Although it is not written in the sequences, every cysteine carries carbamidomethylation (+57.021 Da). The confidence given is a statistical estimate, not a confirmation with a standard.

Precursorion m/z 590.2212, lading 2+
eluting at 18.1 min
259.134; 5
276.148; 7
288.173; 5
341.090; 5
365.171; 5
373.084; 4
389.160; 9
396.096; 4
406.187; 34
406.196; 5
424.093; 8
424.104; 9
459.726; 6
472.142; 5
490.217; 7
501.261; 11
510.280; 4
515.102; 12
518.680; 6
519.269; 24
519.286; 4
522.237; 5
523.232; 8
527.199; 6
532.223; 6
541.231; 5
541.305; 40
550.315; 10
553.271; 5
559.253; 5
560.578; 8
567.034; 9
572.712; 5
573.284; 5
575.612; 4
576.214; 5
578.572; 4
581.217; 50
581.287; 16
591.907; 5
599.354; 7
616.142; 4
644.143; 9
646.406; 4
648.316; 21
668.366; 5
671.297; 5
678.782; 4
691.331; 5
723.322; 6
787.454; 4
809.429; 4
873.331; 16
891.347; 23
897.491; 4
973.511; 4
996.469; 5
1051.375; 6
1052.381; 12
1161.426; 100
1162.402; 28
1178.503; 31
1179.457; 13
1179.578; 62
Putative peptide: QCY(ph)ELCAR
Estimated confidence: almost certain, 99%
Alternative assignments: none found
Elemental formula: C44H71N14O18PS2
Monoisotopic mass: 1178.4250 Da
Precursor mass error: +2.4 ppm
Ion assignments:
389.16	y3-NH3
406.19	y3
501.26	y4-H2O
515.10	b3-NH3
519.27	y4
541.23	precursor-H3PO4++
581.22	precursor-H2O++
644.14	b4-NH3
648.32	y5
873.33	y6-H2O
891.35	y6
1051.38	y7

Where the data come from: The origin of the sample is Homo sapiens. Recorded for this sample: strain: HEK293T; material: cell lysate; extract: TiO2 phosphopeptide enrichment. Proteolytic enzyme: trypsin.